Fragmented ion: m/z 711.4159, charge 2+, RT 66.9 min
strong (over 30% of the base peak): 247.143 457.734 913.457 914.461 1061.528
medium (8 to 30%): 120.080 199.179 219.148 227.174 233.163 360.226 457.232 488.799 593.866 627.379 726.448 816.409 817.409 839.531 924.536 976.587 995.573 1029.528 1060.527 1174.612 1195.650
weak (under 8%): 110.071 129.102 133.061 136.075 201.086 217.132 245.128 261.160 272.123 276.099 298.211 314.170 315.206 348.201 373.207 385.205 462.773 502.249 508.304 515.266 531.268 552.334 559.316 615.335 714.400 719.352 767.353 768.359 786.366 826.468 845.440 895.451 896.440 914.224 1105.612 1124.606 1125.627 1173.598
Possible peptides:
- LLAEAPLVLEPEK, 99%
Molecular formula: C66H112N14O20
Mass error: -0.3 ppm
Intensity explained: 16%
Bond coverage: 8 of 12
From protein: Adhesion G protein-coupled receptor E2 (ADGRE2, Q9UHX3)
Precursor neutral mass: 1420.817 Da
Matched peaks:
* 129.10 = y1-H2O
* 199.18 = a2
* 227.17 = b2
* 298.21 = b3
* 373.21 = y3
* 462.77 = y8++
* 502.25 = y4
* 615.34 = y5
* 714.40 = y6
* 924.54 = y8
* 995.57 = y9
* 1124.61 = y10
* 1195.65 = y11

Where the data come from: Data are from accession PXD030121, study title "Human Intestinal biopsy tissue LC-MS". Material from Homo sapiens was analysed. Conditions of this sample: material: colon biopsy tissue; clinical group: severe ulcerative colitis; treatment: none (no infliximab history). Peptides were generated by digestion with trypsin. Tandem mass spectra were obtained on Orbitrap Exploris 480 by means of HCD fragmentation.